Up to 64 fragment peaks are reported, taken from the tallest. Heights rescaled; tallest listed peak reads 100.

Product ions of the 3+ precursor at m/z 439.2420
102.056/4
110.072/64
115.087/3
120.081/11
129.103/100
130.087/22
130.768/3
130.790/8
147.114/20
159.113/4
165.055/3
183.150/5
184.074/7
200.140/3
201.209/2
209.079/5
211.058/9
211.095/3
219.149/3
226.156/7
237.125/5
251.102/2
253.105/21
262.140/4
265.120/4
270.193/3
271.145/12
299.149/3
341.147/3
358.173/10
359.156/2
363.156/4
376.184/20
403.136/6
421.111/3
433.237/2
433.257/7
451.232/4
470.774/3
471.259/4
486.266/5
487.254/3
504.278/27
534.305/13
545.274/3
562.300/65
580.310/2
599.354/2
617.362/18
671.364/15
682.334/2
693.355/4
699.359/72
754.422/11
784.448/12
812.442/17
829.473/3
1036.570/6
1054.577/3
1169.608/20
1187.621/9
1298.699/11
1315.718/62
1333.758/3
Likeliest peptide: RLYEHIKNDK
Confidence: 0.99
Calculated mass: 1314.7044 Da
Precursor mass error: -0.2 ppm
Species: Homo sapiens
Order taken from the database: none
Peaks accounted for: 147.114: y1, 262.140: y2, 376.184: y3, 504.278: y4, 617.362: y5, 754.422: y6, 580.310: y9(2+), 270.193: b2, 433.257: b3, 562.300: b4, 699.359: b5, 812.442: b6, 470.774: b7(2+), 1054.577: b8, 1169.608: b9, 129.103: y1-18, 130.087: y1-17, 358.173: y3-18, 359.156: y3-17, 486.266: y4-18, 487.254: y4-17, 599.354: y5-18, 545.274: b4-17, 682.334: b5-17, 1036.570: b8-18, 534.305: a4, 671.364: a5, 784.448: a6, 433.237: p-18(3+), 1315.718: p, 471.259: int. IKND, 102.056: immonium E, 110.072: immonium H

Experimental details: The sample derives from Homo sapiens. Sample details: material: leukemic blasts; clinical group: acute myeloid leukemia; extract: MHC class I peptides. No protease step here; the peptides were measured undigested. Mass spectrometer used: Q Exactive HF.